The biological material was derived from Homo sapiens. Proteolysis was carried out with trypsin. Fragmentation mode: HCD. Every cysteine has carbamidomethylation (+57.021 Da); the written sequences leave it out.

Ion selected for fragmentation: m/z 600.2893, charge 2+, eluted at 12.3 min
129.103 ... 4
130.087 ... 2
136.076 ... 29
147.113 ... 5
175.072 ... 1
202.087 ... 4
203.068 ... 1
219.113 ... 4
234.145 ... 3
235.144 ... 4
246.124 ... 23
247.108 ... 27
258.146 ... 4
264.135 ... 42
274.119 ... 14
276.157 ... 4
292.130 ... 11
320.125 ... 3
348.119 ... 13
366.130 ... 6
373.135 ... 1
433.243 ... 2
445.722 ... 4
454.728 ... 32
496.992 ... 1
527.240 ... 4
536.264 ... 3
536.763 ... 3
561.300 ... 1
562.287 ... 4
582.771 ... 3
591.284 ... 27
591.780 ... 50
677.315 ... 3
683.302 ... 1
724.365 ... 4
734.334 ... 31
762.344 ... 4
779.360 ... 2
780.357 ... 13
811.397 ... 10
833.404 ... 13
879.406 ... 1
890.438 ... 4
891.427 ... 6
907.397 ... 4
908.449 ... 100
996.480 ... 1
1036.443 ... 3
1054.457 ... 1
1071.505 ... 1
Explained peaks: 129.10 (y1-H2O), 130.09 (y1-NH3), 136.08 (immonium Y), 147.11 (y1), 258.15 (y2-H2O), 264.14 (a2), 274.12 (b2-H2O), 276.16 (y2), 292.13 (b2), 445.72 (y7-H2O++), 454.73 (y7++), 527.24 (b8++), 536.26 (y8++), 536.76 (y8++ isotope), 561.30 (y4), 591.28 (precursor-H2O++), 591.78 (precursor-NH3++), 724.37 (y5), 762.34 (internal-PSYREE), 811.40 (y6), 890.44 (y7-H2O), 891.43 (y7-NH3), 907.40 (b7-NH3), 908.45 (y7), 1036.44 (b8-NH3), 1071.51 (y8)
Putative peptide: QYPSYREEK
How sure: 99%
Modifications: none; Molecular formula: C53H78N14O18; Monoisotopic mass: 1198.5619 Da; Intensity explained: 69%; Cleavages seen: 7 of 8; Taxon: Homo sapiens; Stretches of unproven order: R6-E7